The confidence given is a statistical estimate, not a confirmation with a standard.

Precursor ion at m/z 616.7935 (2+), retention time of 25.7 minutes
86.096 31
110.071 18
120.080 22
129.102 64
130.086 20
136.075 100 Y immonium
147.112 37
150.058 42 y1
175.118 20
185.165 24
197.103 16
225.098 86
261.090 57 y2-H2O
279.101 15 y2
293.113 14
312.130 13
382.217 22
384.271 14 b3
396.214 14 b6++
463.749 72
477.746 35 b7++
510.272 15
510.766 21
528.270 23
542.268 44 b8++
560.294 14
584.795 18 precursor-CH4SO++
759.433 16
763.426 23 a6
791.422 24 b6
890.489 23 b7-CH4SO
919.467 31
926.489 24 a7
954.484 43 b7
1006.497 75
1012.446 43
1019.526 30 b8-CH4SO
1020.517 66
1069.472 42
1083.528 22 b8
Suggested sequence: VKRPM[Oxidation]YYEM
ID confidence: 0.95
Could also be: none
PTMs: oxidation on M5
Formula: C55H85N13O15S2
Matched intensity: 40%
Cleavages seen: 4 of 8
Observed mass: 1231.572 Da

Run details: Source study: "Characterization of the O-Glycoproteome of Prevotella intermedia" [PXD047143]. Sample source (organism): Prevotella intermedia ATCC 25611 = DSM 20706. Sample conditions: strain: ATCC 25611. Digestion: trypsin. Spectra from Orbitrap Fusion Lumos.